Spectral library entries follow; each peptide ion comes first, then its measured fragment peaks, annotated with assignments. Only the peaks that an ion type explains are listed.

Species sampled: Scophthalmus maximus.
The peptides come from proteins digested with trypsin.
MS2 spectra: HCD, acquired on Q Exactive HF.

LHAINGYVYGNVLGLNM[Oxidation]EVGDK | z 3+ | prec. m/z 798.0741
110.07 ... 28 = immonium H
129.10 ... 28 = y1-H2O
130.09 ... 10 = y1-NH3
136.08 ... 100 = immonium Y
147.11 ... 25 = y1
172.07 ... 11 = internal NG
173.06 ... 10 = internal GD
251.15 ... 15 = b2
319.16 ... 19 = y3
322.19 ... 12 = b3
335.14 ... 19 = internal NGY
418.23 ... 14 = y4
547.27 ... 10 = y5
601.80 ... 11 = b11²⁺
606.34 ... 10 = b6
651.33 ... 24 = b12²⁺
769.40 ... 30 = b7
808.35 ... 22 = y7
868.46 ... 68 = b8
914.46 ... 27 = b17-H2O²⁺
921.44 ... 22 = y8
978.46 ... 75 = y9
1088.55 ... 15 = b10
1091.54 ... 58 = y10
1202.61 ... 35 = b11
1301.66 ... 22 = b12
1361.69 ... 10 = y13
Chance of being right: 99%

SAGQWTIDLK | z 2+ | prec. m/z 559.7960
129.07 ... 8 = internal AG
129.10 ... 10 = y1-H2O
130.09 ... 6 = y1-NH3
131.08 ... 99 = a2
147.11 ... 21 = y1
159.08 ... 71 = b2
159.09 ... 12 = immonium W
186.09 ... 29 = internal GQ
215.14 ... 4 = internal TI
216.10 ... 11 = b3
257.12 ... 5 = internal AGQ
260.20 ... 34 = y2
288.13 ... 3 = internal WT
326.15 ... 3 = b4-H2O
330.16 ... 6 = internal TID
344.16 ... 10 = b4
372.17 ... 3 = internal GQW
375.22 ... 23 = y3
443.25 ... 8 = y7-H2O²⁺
472.25 ... 6 = y8-NH3²⁺
473.21 ... 3 = internal GQWT
516.24 ... 7 = internal WTID
530.23 ... 6 = b5
551.28 ... 4 = p-NH3²⁺
589.36 ... 45 = y5
757.43 ... 5 = y6-H2O
775.43 ... 100 = y6
903.49 ... 8 = y7
942.50 ... 3 = y8-H2O
943.49 ... 10 = y8-NH3
960.51 ... 67 = y8
Chance of being right: 99%

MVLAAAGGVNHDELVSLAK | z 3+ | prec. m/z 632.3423
110.07 ... 19 = immonium H
129.10 ... 35 = y1-H2O
130.09 ... 14 = y1-NH3
147.11 ... 28 = y1
157.13 ... 15 = internal LA-CO
185.13 ... 16 = internal LA
185.17 ... 14 = internal VL-CO
187.11 ... 8 = internal VS
201.12 ... 12 = y2-NH3
203.12 ... 100 = a2
213.16 ... 16 = internal VL
218.15 ... 19 = y2
231.12 ... 51 = b2
256.17 ... 10 = internal LAA
344.20 ... 14 = b3
418.27 ... 15 = y4
641.34 ... 8 = y12²⁺
669.85 ... 31 = y13²⁺
696.38 ... 8 = y14-H2O²⁺
705.37 ... 21 = y14²⁺
740.89 ... 43 = y15²⁺
776.41 ... 47 = y16²⁺
824.44 ... 20 = y17-NH3²⁺
832.95 ... 63 = y17²⁺
874.48 ... 8 = y8
1003.52 ... 15 = b11-H2O
1011.55 ... 11 = y9
1125.59 ... 11 = y10
Chance of being right: 99%